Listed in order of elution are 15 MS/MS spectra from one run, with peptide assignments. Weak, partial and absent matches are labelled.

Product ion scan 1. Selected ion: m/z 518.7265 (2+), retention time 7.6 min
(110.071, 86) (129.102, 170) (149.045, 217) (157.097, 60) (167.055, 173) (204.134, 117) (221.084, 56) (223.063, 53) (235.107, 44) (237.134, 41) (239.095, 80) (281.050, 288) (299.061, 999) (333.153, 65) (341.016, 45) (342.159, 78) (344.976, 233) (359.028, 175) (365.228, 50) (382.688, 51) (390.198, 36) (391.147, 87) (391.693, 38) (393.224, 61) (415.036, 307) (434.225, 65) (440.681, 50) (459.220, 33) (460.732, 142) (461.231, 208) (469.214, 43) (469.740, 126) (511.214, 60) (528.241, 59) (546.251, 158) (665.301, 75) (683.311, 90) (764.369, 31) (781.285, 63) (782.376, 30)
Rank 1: GVVHSS[Phospho]GEGK
P(correct): 0.65
Next best: GVVHS[Phospho]SGEGK - 0.30
Protein match: Decarboxylating 6-phosphogluconate dehydrogenase (gnd, T0CYB3)
Location: 237-246
Fragment assignments, assuming the first: 204.134 (y2+), 390.198 (y4+), 781.285 (y7+), 391.147 (y7++), 440.681 (y8++), 157.097 (b2+), 393.224 (b4+), 459.220 (y5-H3PO4+), 546.251 (y6-H3PO4+), 683.311 (y7-H3PO4+), 342.159 (y7-H3PO4++), 782.376 (y8-H3PO4+), 391.693 (y8-H3PO4++), 129.102 (a2+), 365.228 (a4+), 469.740 (p-H3PO4++), 110.071 (Imm-H)

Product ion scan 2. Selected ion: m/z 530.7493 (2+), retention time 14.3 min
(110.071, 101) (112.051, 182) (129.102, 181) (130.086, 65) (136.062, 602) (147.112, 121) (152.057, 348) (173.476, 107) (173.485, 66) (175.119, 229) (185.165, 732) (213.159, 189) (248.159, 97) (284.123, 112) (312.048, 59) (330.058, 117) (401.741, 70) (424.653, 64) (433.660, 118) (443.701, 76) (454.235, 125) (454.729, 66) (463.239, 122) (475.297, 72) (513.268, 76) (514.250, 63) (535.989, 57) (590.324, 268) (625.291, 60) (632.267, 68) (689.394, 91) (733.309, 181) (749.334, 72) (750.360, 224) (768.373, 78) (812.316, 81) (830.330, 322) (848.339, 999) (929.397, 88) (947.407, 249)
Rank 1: IVDTEY[Phospho]IK
P(correct): 0.99
Next best: none close
Cleavages seen: 5 of 7
Protein match: DISARM system SNF2-like helicase DrmD (drmD, T0DCE9)
Location: 195-202
Fragment assignments: 147.112 (y1+), 632.267 (y4+), 733.309 (y5+), 848.339 (y6+), 947.407 (y7+), 213.159 (b2+), 129.102 (y1-H2O+), 130.086 (y1-NH3+), 830.330 (y6-H2O+), 929.397 (y7-H2O+), 185.165 (a2+)

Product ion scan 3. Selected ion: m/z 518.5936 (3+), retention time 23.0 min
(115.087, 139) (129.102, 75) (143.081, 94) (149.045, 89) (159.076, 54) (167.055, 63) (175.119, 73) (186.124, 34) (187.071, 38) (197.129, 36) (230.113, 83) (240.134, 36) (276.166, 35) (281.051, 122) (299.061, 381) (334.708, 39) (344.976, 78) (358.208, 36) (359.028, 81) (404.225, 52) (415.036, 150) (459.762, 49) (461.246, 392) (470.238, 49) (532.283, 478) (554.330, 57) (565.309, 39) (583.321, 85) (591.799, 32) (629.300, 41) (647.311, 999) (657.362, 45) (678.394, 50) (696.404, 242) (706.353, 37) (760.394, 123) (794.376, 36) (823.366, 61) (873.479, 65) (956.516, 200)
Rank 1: AATQKT[Phospho]LIDAGQTR
P(correct): 0.90
Next best: AAT[Phospho]QKTLIDAGQTR - 0.05
Cleavages seen: 10 of 13
Protein match: Methyl-accepting chemotaxis protein (K1I37_16155, T0BDN8)
Location: 573-586
Fragment assignments, assuming the first: 175.119 (y1+), 276.166 (y2+), 404.225 (y3+), 461.246 (y4+), 532.283 (y5+), 647.311 (y6+), 760.394 (y7+), 873.479 (y8+), 591.799 (y10++), 706.353 (y12++), 143.081 (b2+), 794.376 (b7+), 629.300 (y6-H2O+), 956.516 (y9-H3PO4+), 657.362 (y12-H3PO4++), 583.321 (b6-H3PO4+), 696.404 (b7-H3PO4+), 115.087 (a2+), 159.076 (DA-CO internal), 187.071 (DA internal), 230.113 (TQ internal), 358.208 (TQK internal)

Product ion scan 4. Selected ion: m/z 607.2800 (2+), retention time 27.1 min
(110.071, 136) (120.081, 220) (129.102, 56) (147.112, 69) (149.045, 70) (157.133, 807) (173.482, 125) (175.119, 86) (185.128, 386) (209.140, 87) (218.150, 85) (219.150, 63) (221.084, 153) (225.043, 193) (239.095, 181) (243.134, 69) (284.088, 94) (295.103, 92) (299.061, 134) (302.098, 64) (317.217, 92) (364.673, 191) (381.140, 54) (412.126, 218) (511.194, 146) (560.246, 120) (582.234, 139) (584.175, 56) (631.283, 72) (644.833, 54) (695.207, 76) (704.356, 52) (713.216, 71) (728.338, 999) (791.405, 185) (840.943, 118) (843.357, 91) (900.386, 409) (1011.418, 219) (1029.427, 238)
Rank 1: ALEGDPAY[Phospho]VAK
P(correct): 0.99
Next best: none close
Cleavages seen: 9 of 10
Protein match: Elongation factor Tu (tuf, T0D867)
Location: 178-188
Fragment assignments: 147.112 (y1+), 218.150 (y2+), 317.217 (y3+), 560.246 (y4+), 631.283 (y5+), 728.338 (y6+), 364.673 (y6++), 843.357 (y7+), 900.386 (y8+), 1029.427 (y9+), 185.128 (b2+), 129.102 (y1-H2O+), 1011.418 (y9-H2O+), 157.133 (a2+), 243.134 (LE internal), 284.088 (EGD-H2O internal), 302.098 (EGD internal), 412.126 (PAY[Phospho] internal), 511.194 (PAY[Phospho]V internal), 582.234 (PAY[Phospho]VA internal)

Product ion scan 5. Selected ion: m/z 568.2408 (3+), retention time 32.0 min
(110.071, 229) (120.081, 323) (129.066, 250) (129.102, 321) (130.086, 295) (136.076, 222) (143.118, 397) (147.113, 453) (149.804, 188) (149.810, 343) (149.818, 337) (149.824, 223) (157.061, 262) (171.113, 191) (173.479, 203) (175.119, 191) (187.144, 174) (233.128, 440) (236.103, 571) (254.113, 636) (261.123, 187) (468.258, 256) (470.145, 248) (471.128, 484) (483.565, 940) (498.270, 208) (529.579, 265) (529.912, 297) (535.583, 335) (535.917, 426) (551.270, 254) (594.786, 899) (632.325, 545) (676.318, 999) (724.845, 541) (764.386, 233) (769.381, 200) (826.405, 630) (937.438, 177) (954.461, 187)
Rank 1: SS[Phospho]PYSFQGHGEEGLK
P(correct): 0.75
Next best: S[Phospho]SPYSFQGHGEEGLK - 0.20
Protein match: 3-deoxy-7-phosphoheptulonate synthase (aroF, T0DMT8)
Location: 130-144
Fragment assignments, assuming the first: 147.113 (y1+), 632.325 (y6+), 769.381 (y7+), 826.405 (y8+), 954.461 (y9+), 551.270 (y10++), 594.786 (y11++), 676.318 (y12++), 724.845 (y13++), 483.565 (y13+++), 129.102 (y1-H2O+), 130.086 (y1-NH3+), 937.438 (y9-NH3+), 157.061 (b2-H3PO4+), 254.113 (b3-H3PO4+), 535.583 (p-H3PO4+++), 143.118 (GL-CO internal), 171.113 (GL internal), 233.128 (PY-CO internal), 261.123 (PY internal), 110.071 (Imm-H), 120.081 (Imm-F), 136.076 (Imm-Y), 535.917 (p-H3PO4+++ M+1)

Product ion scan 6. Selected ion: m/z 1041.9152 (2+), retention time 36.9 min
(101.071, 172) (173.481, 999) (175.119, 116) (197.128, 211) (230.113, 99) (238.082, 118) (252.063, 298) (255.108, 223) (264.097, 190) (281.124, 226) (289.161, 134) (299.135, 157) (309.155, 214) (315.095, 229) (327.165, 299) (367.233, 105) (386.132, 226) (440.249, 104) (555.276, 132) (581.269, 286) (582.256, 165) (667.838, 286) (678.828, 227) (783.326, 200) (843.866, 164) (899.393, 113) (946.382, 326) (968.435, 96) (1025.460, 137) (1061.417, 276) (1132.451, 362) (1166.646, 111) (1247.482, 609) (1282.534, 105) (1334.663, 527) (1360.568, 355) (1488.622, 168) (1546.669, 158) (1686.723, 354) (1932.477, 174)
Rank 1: S[Phospho]TQPTQLDADYSDYENR
P(correct): 0.65
Next best: ST[Phospho]QPTQLDADYSDYENR - 0.35
Protein match: RNA polymerase sporulation sigma factor SigH (sigH, T0BZS1)
Location: 2-18
Fragment assignments, assuming the first: 175.119 (y1+), 289.161 (y2+), 581.269 (y4+), 783.326 (y6+), 946.382 (y7+), 1061.417 (y8+), 1132.451 (y9+), 1247.482 (y10+), 1360.568 (y11+), 1488.622 (y12+), 1686.723 (y14+), 843.866 (y14++), 299.135 (b3-H3PO4+), 309.155 (TQP-H2O internal), 327.165 (TQP internal), 440.249 (PTQL internal), 555.276 (PTQLD internal), 101.071 (Imm-Q)

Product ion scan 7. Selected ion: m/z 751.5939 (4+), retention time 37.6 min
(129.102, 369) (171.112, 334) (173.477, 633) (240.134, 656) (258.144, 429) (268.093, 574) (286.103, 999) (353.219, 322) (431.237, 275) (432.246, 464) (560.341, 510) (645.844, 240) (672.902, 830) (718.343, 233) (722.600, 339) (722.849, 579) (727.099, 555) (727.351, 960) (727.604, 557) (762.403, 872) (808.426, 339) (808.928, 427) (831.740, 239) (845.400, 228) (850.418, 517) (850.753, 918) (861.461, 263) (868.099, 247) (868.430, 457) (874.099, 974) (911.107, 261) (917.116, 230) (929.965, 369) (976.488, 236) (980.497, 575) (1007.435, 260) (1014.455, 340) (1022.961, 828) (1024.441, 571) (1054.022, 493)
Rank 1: S[Phospho]SEAGFTHFTQDGRPVMVDVSDKPSTK
P(correct): 0.45
Next best: SS[Phospho]EAGFTHFTQDGRPVMVDVSDKPSTK - 0.40
Protein match: Cyclic pyranopterin monophosphate synthase (moaC, T0C7I1)
Location: 2-28
Fragment assignments, assuming the first: 432.246 (y4+), 560.341 (y5+), 762.403 (y7+), 861.461 (y8+), 431.237 (y8++), 976.488 (y9+), 808.426 (y15++), 929.965 (y17++), 980.497 (y18++), 1054.022 (y19++), 850.418 (y23+++), 874.099 (y24+++), 917.116 (y25+++), 1014.455 (b18++), 129.102 (y1-H2O+), 286.103 (b3-H3PO4+), 1022.961 (b19-H3PO4++), 727.099 (p-H3PO4++++), 727.351 (p-H3PO4++++ M+1), 727.604 (p-H3PO4++++ M+2), 808.928 (y15++ M+1), 850.753 (y23+++ M+1)

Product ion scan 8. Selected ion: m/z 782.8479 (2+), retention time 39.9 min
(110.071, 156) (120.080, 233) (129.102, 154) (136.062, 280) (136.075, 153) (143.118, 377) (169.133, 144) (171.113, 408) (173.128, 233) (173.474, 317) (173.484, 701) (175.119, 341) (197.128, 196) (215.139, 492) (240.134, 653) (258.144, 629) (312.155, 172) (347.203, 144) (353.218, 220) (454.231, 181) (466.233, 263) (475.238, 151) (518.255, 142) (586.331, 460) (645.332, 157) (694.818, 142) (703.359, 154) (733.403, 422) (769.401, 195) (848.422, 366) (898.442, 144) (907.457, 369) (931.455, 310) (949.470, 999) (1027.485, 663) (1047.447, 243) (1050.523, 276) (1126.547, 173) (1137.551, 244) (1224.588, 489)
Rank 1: ELSSTTDFGS[Phospho]LATR
P(correct): 0.95
Next best: none close
Cleavages seen: 3 of 13
Protein match: DUF47 family protein (K1I37_19885, T0DTT7)
Location: 29-42
Fragment assignments: 175.119 (y1+), 347.203 (y3+), 1047.447 (y9+), 518.255 (b5+), 586.331 (y6-H3PO4+), 733.403 (y7-H3PO4+), 848.422 (y8-H3PO4+), 949.470 (y9-H3PO4+), 475.238 (y9-H3PO4++), 1050.523 (y10-H3PO4+), 1137.551 (y11-H3PO4+), 1224.588 (y12-H3PO4+), 312.155 (b3-H2O+), 215.139 (a2+), 120.080 (Imm-F)

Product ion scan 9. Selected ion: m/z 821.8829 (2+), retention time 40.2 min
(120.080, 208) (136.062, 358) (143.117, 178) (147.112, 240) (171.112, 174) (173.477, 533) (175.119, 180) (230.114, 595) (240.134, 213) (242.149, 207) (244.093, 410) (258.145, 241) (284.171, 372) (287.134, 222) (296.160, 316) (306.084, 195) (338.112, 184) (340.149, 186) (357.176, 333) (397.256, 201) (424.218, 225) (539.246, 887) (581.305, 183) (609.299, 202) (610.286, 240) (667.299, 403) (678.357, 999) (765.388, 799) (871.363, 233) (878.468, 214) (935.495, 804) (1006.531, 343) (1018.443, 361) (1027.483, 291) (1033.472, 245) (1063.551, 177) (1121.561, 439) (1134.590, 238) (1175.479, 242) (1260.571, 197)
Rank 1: [Gln->pyro-Glu]-QALQDAGLSPS[Phospho]DIHK
P(correct): 0.85
Next best: [Gln->pyro-Glu]-QALQDAGLS[Phospho]PSDIHK - 0.05
Cleavages seen: 8 of 14
Protein match: Chaperone protein DnaK (dnaK, T0DMN4)
Location: 293-307
Fragment assignments, assuming the first: 147.112 (y1+), 284.171 (y2+), 397.256 (y3+), 1033.472 (y9+), 296.160 (b3+), 424.218 (b4+), 539.246 (b5+), 610.286 (b6+), 667.299 (b7+), 581.305 (y5-H3PO4+), 678.357 (y6-H3PO4+), 765.388 (y7-H3PO4+), 878.468 (y8-H3PO4+), 935.495 (y9-H3PO4+), 1006.531 (y10-H3PO4+), 1121.561 (y11-H3PO4+), 143.117 (GL-CO internal), 171.112 (GL internal), 240.134 (GLS-H2O internal), 242.149 (LQ internal), 244.093 (QD internal), 258.145 (GLS internal), 357.176 (LQD internal)

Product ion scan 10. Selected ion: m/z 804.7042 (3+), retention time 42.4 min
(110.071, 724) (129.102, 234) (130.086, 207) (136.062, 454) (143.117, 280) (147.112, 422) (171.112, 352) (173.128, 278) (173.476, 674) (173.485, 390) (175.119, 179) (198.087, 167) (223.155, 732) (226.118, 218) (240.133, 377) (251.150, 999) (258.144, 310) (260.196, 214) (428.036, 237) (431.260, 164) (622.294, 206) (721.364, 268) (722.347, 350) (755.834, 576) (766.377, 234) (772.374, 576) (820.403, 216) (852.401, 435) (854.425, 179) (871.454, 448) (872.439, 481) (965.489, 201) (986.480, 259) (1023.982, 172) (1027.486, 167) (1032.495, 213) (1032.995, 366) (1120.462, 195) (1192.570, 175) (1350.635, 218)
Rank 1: HLGADAGVMIS[Phospho]ASHNPVEDNGIK
P(correct): 0.50
Next best: HLGADAGVMISAS[Phospho]HNPVEDNGIK - 0.50
Protein match: Phosphoglucosamine mutase (glmM, T0BYT8)
Location: 88-110
Fragment assignments, assuming the first: 147.112 (y1+), 260.196 (y2+), 431.260 (y4+), 871.454 (y8+), 251.150 (b2+), 622.294 (b7+), 721.364 (b8+), 852.401 (b9+), 965.489 (b10+), 129.102 (y1-H2O+), 130.086 (y1-NH3+), 854.425 (y8-NH3+), 1032.495 (y21-H3PO4++), 1192.570 (b13-H3PO4+), 722.347 (b15-H3PO4++), 820.403 (b17-H3PO4++), 223.155 (a2+), 143.117 (LG-CO internal), 171.112 (LG internal), 110.071 (Imm-H), 1032.995 (y21-H3PO4++ M+1)

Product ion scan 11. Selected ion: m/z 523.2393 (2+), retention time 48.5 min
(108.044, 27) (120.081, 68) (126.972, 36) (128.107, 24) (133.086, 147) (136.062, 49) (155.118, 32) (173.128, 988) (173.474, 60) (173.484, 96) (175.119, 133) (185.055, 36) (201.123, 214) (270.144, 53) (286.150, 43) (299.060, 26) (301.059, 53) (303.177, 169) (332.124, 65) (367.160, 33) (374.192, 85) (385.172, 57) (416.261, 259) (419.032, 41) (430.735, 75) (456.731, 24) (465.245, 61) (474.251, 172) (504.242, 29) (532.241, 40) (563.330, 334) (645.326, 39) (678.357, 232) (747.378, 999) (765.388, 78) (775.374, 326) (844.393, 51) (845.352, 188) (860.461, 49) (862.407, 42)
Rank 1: SLS[Phospho]DFLQR
P(correct): 0.99
Next best: none close
Cleavages seen: 6 of 7
Protein match: Protein-arginine kinase (mcsB, T0D2S9)
Location: 2-9
Fragment assignments: 175.119 (y1+), 303.177 (y2+), 416.261 (y3+), 563.330 (y4+), 678.357 (y5+), 845.352 (y6+), 201.123 (b2+), 286.150 (y2-NH3+), 747.378 (y6-H3PO4+), 374.192 (y6-H3PO4++), 860.461 (y7-H3PO4+), 430.735 (y7-H3PO4++), 270.144 (b3-H3PO4+), 385.172 (b4-H3PO4+), 532.241 (b5-H3PO4+), 645.326 (b6-H3PO4+), 173.128 (a2+), 474.251 (p-H3PO4++), 504.242 (DFLQ internal), 120.081 (Imm-F)

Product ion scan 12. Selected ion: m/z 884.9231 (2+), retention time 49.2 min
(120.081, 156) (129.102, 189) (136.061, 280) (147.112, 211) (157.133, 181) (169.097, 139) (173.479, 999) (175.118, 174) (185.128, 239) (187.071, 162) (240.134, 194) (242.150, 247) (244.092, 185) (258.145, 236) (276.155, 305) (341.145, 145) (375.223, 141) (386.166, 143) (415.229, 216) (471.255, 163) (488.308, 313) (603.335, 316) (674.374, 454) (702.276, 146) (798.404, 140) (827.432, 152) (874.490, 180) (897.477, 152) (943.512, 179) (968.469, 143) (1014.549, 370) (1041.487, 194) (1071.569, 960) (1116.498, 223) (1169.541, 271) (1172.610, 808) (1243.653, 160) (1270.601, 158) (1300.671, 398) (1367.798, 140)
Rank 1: LAGEGATGAS[Phospho]SIADLVEK
P(correct): 0.95
Next best: none close
Cleavages seen: 12 of 17
Protein match: Decarboxylating 6-phosphogluconate dehydrogenase (gnd, T0CYB3)
Location: 39-56
Fragment assignments: 147.112 (y1+), 276.155 (y2+), 375.223 (y3+), 488.308 (y4+), 603.335 (y5+), 674.374 (y6+), 874.490 (y8+), 1041.487 (y9+), 1169.541 (y11+), 1270.601 (y12+), 185.128 (b2+), 242.150 (b3+), 129.102 (y1-H2O+), 258.145 (y2-H2O+), 943.512 (y9-H3PO4+), 1014.549 (y10-H3PO4+), 1071.569 (y11-H3PO4+), 1172.610 (y12-H3PO4+), 1243.653 (y13-H3PO4+), 1300.671 (y14-H3PO4+), 157.133 (a2+), 187.071 (GE internal), 244.092 (GEG internal)

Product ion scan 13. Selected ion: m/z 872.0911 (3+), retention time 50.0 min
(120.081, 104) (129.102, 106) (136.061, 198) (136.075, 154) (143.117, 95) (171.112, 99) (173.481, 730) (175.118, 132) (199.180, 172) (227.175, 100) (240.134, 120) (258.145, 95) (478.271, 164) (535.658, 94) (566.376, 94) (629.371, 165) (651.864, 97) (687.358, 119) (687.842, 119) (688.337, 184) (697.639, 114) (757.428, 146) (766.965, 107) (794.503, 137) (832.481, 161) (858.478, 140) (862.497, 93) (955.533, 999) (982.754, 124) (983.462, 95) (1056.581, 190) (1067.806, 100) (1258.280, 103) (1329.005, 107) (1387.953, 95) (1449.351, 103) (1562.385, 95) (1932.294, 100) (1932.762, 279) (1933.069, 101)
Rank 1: LLSGLLNM[Oxidation]ESS[Phospho]PGYTPTQVNQLR
P(correct): 0.55
Next best: LLS[Phospho]GLLNM[Oxidation]ESSPGYTPTQVNQLR - 0.15; LLSGLLNM[Oxidation]ES[Phospho]SPGYTPTQVNQLR - 0.15
Protein match: UvrB/UvrC motif-containing protein (K1I37_01525, T0D842)
Location: 54-76
Fragment assignments, assuming the first: 175.118 (y1+), 629.371 (y5+), 757.428 (y6+), 955.533 (y8+), 478.271 (y8++), 1056.581 (y9+), 687.358 (y12++), 227.175 (b2+), 858.478 (b8+), 199.180 (a2+), 240.134 (LSG-H2O internal), 258.145 (LSG internal), 136.075 (Imm-Y)

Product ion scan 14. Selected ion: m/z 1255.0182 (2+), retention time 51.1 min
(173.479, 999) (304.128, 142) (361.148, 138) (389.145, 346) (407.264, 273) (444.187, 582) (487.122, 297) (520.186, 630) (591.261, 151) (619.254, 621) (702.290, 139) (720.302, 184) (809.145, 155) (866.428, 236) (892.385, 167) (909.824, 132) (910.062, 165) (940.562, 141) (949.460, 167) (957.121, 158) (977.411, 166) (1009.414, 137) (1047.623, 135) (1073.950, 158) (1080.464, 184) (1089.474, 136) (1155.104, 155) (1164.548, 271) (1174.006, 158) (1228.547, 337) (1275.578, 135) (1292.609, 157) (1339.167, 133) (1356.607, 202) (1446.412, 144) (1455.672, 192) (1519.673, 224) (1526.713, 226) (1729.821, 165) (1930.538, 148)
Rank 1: DS[Phospho]FGMVTTAYQNTM[Oxidation]SNEEFLK
P(correct): 0.90
Next best: none close
Cleavages seen: 6 of 20
Protein match: Glutamate dehydrogenase (K1I37_09295, A0A9E6ZUP3)
Location: 264-284
Fragment assignments: 407.264 (y3+), 866.428 (y7+), 1228.547 (y10+), 1356.607 (y11+), 1519.673 (y12+), 487.122 (b4+), 949.460 (y8-CH4SO+), 1164.548 (y10-CH4SO+), 1292.609 (y11-CH4SO+), 1455.672 (y12-CH4SO+), 1526.713 (y13-CH4SO+), 389.145 (b4-H3PO4+), 520.186 (b5-H3PO4+), 619.254 (b6-H3PO4+), 720.302 (b7-H3PO4+), 892.385 (b9-H3PO4+)

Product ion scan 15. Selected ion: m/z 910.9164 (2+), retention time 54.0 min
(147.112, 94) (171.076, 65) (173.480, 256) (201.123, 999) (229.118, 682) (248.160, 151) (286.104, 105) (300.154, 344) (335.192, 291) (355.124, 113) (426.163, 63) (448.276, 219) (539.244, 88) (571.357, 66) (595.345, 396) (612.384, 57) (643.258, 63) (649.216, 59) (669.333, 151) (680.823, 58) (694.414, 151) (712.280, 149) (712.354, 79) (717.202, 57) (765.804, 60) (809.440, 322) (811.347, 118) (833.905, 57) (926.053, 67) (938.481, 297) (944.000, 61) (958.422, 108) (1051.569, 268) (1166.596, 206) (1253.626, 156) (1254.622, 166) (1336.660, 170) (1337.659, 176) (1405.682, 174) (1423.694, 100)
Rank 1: DIAST[Phospho]SDLEDVFLSTK
P(correct): 0.75
Next best: DIAS[Phospho]TSDLEDVFLSTK - 0.20
Protein match: DUF4446 family protein (K1I37_20810, A0A9E6ZNQ6)
Location: 26-41
Fragment assignments, assuming the first: 147.112 (y1+), 248.160 (y2+), 335.192 (y3+), 448.276 (y4+), 595.345 (y5+), 694.414 (y6+), 809.440 (y7+), 938.481 (y8+), 1051.569 (y9+), 1166.596 (y10+), 1253.626 (y11+), 229.118 (b2+), 300.154 (b3+), 1336.660 (y12-H3PO4+), 1423.694 (y13-H3PO4+), 712.354 (y13-H3PO4++), 201.123 (a2+), 1254.622 (y11+ M+1), 1337.659 (y12-H3PO4+ M+1)

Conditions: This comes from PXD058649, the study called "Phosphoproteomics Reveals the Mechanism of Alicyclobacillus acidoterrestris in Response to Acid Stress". Source organism: Alicyclobacillus acidoterrestris. Cells ground in liquid nitrogen, lysed in urea buffer, TCA precipitated, trypsin digested, reduced and alkylated; phosphopeptides enriched; LC-MS/MS on Q Exactive HF. The sample: material: cells; medium: AAM medium. enzyme=trypsin. The fragmentation method was HCD, and the measurements were made on Q Exactive HF.